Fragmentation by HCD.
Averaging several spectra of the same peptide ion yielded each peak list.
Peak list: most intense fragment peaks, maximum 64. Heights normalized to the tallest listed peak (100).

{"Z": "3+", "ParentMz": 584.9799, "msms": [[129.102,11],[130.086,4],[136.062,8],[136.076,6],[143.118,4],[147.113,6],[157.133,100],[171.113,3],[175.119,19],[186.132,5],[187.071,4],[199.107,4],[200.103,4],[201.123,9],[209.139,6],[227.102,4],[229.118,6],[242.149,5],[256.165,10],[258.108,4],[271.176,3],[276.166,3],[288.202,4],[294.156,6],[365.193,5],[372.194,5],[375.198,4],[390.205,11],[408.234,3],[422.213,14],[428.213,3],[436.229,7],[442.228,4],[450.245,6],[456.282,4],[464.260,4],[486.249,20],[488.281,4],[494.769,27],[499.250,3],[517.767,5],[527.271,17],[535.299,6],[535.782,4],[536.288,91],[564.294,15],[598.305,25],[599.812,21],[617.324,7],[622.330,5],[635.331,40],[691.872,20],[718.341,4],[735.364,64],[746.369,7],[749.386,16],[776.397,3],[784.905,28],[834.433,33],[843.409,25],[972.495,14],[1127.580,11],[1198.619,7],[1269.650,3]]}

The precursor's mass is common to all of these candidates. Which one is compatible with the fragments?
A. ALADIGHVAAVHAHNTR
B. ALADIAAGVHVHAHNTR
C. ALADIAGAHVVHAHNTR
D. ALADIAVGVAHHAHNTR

B
Count of matched b and y ions: 13 for A, 19 for B, 16 for C and 14 for D.

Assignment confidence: 0.99
Assignments: a2 at 157.133, y1 at 175.119, internal-AD at 187.071, internal-AAG at 200.103, internal-DI-CO at 201.123, internal-DI at 229.118, b3 at 256.165, y2 at 276.166, internal-GVH at 294.156, internal-AGVH at 365.193, y3-H2O at 372.194, y3 at 390.205, y8^2 at 486.249, y4 at 527.271, y9^2 at 535.782, y10^2 at 564.294, y5 at 598.305, y11^2 at 599.812, y12^2 at 635.331, y13^2 at 691.872, y6-NH3 at 718.341, y6 at 735.364, y14^2 at 749.386, y15-NH3^2 at 776.397, y15^2 at 784.905, y7 at 834.433, y10 at 1127.580, y11 at 1198.619, y12 at 1269.650